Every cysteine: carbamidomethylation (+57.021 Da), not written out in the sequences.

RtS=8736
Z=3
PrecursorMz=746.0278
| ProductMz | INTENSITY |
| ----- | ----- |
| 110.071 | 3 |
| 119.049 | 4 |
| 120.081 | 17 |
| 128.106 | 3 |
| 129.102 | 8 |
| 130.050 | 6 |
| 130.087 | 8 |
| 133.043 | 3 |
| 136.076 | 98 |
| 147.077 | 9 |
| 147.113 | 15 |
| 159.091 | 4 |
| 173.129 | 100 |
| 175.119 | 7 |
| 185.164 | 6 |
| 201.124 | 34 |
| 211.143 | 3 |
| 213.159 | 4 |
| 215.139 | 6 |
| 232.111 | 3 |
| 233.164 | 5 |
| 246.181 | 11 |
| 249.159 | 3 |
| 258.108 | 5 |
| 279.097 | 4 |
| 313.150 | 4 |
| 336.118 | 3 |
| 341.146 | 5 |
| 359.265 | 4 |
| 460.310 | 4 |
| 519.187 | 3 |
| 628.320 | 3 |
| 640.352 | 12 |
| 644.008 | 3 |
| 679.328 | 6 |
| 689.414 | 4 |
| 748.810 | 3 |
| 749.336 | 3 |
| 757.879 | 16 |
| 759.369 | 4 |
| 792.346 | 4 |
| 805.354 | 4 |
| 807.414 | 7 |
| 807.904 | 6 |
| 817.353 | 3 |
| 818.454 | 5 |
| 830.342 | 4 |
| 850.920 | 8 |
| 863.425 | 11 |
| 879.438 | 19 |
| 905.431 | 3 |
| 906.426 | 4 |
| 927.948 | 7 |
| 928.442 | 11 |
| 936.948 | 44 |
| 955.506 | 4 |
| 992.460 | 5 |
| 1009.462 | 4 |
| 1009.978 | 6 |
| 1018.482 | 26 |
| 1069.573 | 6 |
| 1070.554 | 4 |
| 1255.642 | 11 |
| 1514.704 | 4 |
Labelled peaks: y1 +K (147.113); y2 +V (246.181); y3 +L (359.265); y4 +T (460.310); y6 +TQ (689.414); y7 +E (818.454); y8 +H (955.506); y9 +N (1069.573); y10 +W (1255.642); y10++ (628.320); y12++ +CV (757.879); y13++ +V (807.414); y14++ +S (850.920); y15++ +G (879.438); y16++ +N(deam) (936.948); y17++ +Y (1018.482); b2 +SL (201.124); y1-H2O (129.102); y1-NH3 (130.087); y16-H2O++ (927.948); y16-NH3++ (928.442); y17-H2O++ (1009.462); y17-NH3++ (1009.978); a2 (173.129); int(LV-CO) (185.164); int(LV) (213.159); int(TL) (215.139); int(YN(deam)) (279.097); int(YN(deam)G) (336.118); imm(H) (110.071); imm(C(cam)) (133.043); imm(Y) (136.076); imm(W) (159.091)
Ranking: {"SLYN(deam)GSVCVWNHETQTLVK": "confident, 99%"}
Monoisotopic mass: 2235.0630 Da | Precursor error: -0.6 ppm | Matched intensity: 75% | Backbone bonds with an ion: 15 of 18

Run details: Species: Homo sapiens. Sample conditions: material: colorectal tissue, microdissected cells (FFPE); clinical group: cancer. The spectra were recorded with HCD fragmentation.